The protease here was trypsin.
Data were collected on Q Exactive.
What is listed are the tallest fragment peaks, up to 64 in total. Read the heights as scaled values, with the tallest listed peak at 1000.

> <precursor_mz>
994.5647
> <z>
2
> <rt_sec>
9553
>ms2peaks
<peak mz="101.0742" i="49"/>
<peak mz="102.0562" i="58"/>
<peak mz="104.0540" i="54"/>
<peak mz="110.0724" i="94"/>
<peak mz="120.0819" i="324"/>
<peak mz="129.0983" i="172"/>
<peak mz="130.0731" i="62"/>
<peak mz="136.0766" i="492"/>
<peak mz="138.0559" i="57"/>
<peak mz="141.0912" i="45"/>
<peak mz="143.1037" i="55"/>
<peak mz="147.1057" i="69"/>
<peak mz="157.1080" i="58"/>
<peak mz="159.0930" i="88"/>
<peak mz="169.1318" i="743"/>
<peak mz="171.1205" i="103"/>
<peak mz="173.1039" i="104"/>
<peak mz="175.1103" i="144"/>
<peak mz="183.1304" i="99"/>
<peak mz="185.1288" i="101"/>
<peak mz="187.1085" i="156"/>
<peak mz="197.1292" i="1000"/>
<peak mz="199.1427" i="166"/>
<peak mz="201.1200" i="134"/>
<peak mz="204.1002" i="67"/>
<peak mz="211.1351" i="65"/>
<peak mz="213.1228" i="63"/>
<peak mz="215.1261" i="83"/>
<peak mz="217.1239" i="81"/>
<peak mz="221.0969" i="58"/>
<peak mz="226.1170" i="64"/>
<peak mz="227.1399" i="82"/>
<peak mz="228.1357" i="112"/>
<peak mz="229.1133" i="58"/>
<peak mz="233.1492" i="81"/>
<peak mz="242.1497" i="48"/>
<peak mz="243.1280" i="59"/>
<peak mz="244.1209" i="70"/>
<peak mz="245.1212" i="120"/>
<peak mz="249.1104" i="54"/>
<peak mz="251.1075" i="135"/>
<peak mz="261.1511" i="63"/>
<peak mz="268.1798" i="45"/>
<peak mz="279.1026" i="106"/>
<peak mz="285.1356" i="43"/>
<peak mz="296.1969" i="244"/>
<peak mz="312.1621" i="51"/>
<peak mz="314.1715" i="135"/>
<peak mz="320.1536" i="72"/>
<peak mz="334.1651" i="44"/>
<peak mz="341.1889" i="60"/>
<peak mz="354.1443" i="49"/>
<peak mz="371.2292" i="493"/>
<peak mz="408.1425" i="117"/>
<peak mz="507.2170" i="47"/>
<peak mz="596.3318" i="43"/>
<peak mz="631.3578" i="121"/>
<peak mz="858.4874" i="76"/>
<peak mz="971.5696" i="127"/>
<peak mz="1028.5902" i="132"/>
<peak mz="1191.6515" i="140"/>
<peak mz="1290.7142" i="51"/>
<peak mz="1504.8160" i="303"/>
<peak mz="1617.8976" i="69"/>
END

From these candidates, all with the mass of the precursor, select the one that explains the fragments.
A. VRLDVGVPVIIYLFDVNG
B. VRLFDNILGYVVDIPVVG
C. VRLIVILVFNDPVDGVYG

The peptide is VRLFDNILGYVVDIPVVG (B).

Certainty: 0.99
Peak identities:
| m/z | ion |
|---|---|
| 120.0819 | imm F |
| 136.0766 | imm Y |
| 175.1103 | y_2 |
| 296.1969 | internal PVV |
| 314.1715 | internal VVD |
| 371.2292 | y_4 |
| 596.3318 | b_10++ |
| 631.3578 | b_5 |
| 858.4874 | b_7 |
| 971.5696 | b_8 |
| 1028.5902 | b_9 |
| 1191.6515 | b_10 |
| 1290.7142 | b_11 |
| 1504.8160 | b_13 |
| 1617.8976 | b_14 |